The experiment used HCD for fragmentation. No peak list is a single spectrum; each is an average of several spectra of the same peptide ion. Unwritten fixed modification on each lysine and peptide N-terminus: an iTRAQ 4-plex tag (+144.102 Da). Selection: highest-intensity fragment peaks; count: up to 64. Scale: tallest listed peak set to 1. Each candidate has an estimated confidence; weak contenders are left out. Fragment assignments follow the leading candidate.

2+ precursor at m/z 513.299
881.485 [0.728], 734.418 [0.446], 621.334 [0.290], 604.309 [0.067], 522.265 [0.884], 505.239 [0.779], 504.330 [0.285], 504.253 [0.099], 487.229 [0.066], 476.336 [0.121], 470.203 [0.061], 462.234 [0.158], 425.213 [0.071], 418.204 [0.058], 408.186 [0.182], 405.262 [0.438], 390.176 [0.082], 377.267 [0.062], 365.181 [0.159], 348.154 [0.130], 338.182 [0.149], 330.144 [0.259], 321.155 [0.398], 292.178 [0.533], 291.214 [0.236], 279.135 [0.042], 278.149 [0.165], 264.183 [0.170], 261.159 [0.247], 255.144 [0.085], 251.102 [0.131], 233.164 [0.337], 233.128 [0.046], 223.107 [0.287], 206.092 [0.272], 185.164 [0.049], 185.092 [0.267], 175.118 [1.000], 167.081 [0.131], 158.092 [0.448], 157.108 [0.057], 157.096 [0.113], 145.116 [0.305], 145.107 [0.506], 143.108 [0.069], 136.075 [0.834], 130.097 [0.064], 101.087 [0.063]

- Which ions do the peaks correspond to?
  175.118,y(1)
522.265,y(4)
136.075,imm(Y)
505.239,y(4)-NH3
292.178,b(1)
145.107,intact tag
158.092,y(1)-NH3
734.418,y(6)
405.262,b(2)
321.155,y(2)-NH3
621.334,y(5)
223.107,internal SY-CO
504.330,b(3)
185.092,internal PS
330.144,internal PSY-H2O
408.186,y(3)-NH3
264.183,a(1)
338.182,y(2)
167.081,internal PS-H2O
251.102,internal SY
348.154,internal PSY
476.336,a(3)
157.096,internal PS-CO
504.253,y(4)-H2O
425.213,y(3)
604.309,y(5)-NH3
377.267,a(2)
157.108,y(1)-H2O

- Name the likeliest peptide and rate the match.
  FLVPSYR (99%)

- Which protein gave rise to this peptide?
  Oxygen-evolving enhancer protein 1-1, chloroplastic (PSBO1, P23321), residues 231 to 237 (other genes whose proteins hold it: 1).

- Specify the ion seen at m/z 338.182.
  m/z 338.182 = y(2); the last 2 residues (YR), charge 1+.

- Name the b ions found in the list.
  b1, b2 and b3.